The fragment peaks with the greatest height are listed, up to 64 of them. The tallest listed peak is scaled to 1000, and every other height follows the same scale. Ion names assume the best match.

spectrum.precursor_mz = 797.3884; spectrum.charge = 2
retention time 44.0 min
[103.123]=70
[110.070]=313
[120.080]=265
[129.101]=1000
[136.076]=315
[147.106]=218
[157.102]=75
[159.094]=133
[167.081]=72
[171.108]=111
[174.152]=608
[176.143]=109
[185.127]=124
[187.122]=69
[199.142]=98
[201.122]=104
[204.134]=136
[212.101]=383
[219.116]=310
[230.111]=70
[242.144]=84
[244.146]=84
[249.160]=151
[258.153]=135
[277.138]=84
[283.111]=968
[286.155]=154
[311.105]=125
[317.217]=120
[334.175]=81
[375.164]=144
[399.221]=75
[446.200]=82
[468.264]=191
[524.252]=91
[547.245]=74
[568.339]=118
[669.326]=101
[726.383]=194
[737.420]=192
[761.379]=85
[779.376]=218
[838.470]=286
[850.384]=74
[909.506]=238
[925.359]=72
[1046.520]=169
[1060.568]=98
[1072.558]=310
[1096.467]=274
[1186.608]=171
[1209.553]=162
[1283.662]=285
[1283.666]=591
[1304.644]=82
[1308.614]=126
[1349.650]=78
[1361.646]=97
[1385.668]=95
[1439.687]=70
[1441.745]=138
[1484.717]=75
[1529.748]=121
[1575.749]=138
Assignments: 204.134 [y2 +GK]; 317.217 [y3 +L]; 737.420 [y7]; 838.470 [y8 +T]; 909.506 [y9 +A]; 1072.558 [y10 +Y]; 1186.608 [y11 +N]; 1283.662 [y12 +P]; 311.105 [b2 +M(+15.99)Y]; 129.101 [y1-H2O]; 283.111 [a2]; 334.175 [FSV internal]; 375.164 [YPN internal]; 446.200 [PNYA internal]; 120.080 [imm. F]; 136.076 [imm. Y]
Shortlist:
1. M(+15.99)YPNYATSFSVLGK, 99%
Formula: C73H108N16O22S; Error: +4.9 ppm; Intensity explained: 40%; Bonds covered: 8 of 13; Precursor neutral mass: 1592.762 Da

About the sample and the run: The proteins underwent trypsin digestion.